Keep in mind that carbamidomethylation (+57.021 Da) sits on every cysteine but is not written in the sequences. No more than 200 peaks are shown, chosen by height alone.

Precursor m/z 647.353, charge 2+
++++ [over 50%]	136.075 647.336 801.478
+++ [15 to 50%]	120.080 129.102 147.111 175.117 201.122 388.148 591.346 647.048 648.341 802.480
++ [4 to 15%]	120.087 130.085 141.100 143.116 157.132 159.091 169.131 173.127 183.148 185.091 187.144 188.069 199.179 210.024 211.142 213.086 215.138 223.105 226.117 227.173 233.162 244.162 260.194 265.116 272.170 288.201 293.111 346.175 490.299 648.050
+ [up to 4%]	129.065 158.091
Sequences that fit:
  ISYEPITTTLR [0.99]
PTMs: none
Formula: C58H96N14O19
Backbone bonds with an ion: 6 of 10
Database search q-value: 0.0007
Stretches of unproven order: I1-S2, Y3-E4, P5-I6
Fragment ions: [(801.478, "y(7)"), (136.075, "Imm-Y"), (175.117, "y(1)"), (802.480, "y(7) iso1"), (591.346, "y(5)"), (201.122, "b(2)"), (215.138, "int(IT)"), (265.116, "int(YE-CO)"), (288.201, "y(2)"), (173.127, "a(2)"), (293.111, "int(YE)"), (211.142, "int(PI)"), (183.148, "int(PI-CO)"), (346.175, "b(3)-H2O"), (490.299, "y(4)"), (187.144, "int(IT-CO)"), (158.091, "y(1)-NH3")]

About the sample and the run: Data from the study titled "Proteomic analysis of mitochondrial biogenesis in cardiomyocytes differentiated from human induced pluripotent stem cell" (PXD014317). Species listed for the study: Homo sapiens and Mus musculus. The sample: material: iPSC-derived cardiomyocytes; time: day 115 of differentiation; extract: mitochondria-enriched protein extract. Digestion of the proteins employed trypsin. MS instrument: Q Exactive.